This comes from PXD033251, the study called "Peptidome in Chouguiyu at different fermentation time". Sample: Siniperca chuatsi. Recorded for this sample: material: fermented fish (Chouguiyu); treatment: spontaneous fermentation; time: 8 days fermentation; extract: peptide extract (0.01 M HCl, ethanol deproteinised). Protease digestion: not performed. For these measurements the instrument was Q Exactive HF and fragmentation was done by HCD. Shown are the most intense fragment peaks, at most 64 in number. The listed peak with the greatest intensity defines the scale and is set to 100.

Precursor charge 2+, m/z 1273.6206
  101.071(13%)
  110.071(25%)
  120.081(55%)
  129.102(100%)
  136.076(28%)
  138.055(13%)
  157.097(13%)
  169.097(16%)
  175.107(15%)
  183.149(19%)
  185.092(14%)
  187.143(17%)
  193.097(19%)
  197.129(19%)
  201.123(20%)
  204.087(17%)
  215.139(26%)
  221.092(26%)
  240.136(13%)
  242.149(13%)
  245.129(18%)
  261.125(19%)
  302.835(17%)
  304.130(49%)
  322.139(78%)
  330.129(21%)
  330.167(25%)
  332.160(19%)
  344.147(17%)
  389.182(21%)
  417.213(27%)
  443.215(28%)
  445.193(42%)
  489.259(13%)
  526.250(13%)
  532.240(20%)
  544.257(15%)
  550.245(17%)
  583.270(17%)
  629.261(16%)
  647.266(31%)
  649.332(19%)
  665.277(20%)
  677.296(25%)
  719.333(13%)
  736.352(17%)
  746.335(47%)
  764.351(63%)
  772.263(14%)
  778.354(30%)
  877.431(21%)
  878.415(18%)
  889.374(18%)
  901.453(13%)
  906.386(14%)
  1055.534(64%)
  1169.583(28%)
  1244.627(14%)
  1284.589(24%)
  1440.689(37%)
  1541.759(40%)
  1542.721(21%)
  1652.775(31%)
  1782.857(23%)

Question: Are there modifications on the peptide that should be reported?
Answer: The answer is no.

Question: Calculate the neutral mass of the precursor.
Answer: Computed: 2545.227 Da. Method: (m/z − 1.00728) × 2.

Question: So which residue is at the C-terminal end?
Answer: Glycine (G).

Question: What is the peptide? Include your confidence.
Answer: {"GYTLDDVIQTGVDNPGHPFIMTVG": "very high, 99%"}

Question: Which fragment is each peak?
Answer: 101.071 imm(Q) | 110.071 imm(H) | 120.081 imm(F) | 136.076 imm(Y) | 157.097 y2-H2O | 175.107 y2 | 187.143 internal TL-CO | 193.097 a2 | 197.129 internal TL-H2O | 201.123 internal TV | 215.139 internal TL | 221.092 b2 | 242.149 internal IQ | 245.129 internal PF | 304.130 b3-H2O | 322.139 b3 | 330.129 internal DDV | 330.167 internal TLD | 344.147 internal LDD | 389.182 y4-H2O | 417.213 b4-H2O | 443.215 internal LDDV | 445.193 internal TLDD | 532.240 b5-H2O | 550.245 b5 | 647.266 b6-H2O | 649.332 y6-H2O | 665.277 b6 | 736.352 a7 | 746.335 b7-H2O | 764.351 b7 | 877.431 b8 | 901.453 y8 | 1055.534 y10 | 1169.583 y11 | 1244.627 b12-H2O | 1284.589 y12 | 1440.689 y14 | 1541.759 y15 | 1652.775 y16-NH3 | 1782.857 b17

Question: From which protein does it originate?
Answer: creatine kinase (C7ASM1), residues 50 to 73.